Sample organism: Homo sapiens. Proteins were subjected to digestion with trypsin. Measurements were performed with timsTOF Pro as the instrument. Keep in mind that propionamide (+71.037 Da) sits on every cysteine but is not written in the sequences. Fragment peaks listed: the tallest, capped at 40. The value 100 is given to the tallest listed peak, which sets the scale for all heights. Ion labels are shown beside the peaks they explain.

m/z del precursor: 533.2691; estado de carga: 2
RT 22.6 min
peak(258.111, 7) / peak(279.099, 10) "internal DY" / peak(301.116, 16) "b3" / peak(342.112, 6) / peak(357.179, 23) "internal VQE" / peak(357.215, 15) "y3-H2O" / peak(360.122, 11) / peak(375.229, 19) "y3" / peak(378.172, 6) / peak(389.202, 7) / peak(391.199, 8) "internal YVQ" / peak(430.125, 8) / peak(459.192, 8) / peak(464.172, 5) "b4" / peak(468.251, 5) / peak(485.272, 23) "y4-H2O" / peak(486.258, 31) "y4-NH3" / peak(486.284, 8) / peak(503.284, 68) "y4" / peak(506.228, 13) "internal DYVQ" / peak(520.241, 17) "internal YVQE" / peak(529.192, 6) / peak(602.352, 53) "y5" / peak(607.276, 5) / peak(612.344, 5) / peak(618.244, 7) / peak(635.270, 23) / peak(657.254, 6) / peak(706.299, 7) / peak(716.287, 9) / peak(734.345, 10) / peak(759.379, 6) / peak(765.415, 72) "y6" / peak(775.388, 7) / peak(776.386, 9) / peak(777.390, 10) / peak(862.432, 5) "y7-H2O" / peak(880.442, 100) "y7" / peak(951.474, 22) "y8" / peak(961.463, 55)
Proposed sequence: NADYVQEVK
ID confidence: 0.99
Calculated monoisotopic mass: 1064.5138 Da
Explained intensity: 68%
Bonds covered: 6 of 8
Order not fixed by the main ion series: E7-K9